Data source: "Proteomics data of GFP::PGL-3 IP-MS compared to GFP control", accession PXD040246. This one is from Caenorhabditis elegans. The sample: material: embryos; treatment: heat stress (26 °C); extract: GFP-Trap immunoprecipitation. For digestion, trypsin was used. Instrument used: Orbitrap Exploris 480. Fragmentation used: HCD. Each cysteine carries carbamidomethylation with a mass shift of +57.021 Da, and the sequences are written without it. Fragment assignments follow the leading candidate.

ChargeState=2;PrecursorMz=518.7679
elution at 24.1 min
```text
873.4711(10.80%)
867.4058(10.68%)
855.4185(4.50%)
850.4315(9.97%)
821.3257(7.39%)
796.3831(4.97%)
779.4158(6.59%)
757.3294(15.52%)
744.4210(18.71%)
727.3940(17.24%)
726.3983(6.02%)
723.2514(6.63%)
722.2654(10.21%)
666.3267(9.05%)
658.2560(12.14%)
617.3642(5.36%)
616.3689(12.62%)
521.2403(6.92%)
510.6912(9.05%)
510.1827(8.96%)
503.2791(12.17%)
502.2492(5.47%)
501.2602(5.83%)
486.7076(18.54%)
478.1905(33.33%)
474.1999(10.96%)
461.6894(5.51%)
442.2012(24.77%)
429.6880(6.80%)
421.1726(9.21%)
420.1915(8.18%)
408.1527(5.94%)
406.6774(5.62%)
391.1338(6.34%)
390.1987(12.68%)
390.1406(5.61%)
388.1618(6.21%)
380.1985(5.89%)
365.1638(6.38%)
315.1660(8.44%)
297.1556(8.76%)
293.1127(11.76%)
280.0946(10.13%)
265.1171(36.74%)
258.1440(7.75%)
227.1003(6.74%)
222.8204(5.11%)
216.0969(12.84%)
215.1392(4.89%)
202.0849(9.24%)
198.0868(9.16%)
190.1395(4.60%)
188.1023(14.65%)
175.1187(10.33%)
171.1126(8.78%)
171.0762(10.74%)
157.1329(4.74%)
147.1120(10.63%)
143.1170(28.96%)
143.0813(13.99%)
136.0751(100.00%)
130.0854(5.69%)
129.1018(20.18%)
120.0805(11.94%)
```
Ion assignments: 129.1018 -> y1-18, 130.0854 -> y1-17, 136.0751 -> imm Y, 147.1120 -> y1, 258.1440 -> y2-18, 265.1171 -> a2, 293.1127 -> b2, 390.1987 -> y3, 421.1726 -> b3, 503.2791 -> y4, 616.3689 -> y5, 727.3940 -> y6-17, 744.4210 -> y6, 873.4711 -> y7
Peptide candidates: {"YEQLLNEK": "99%"}
Mods: none
Molecular formula: C46H73N11O16
Calculated mass: 1035.5237 Da
Precursor error: -2.3 ppm
Intensity explained: 37%
Bonds covered: 6 of 7
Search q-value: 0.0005
Observed mass: 1035.521 Da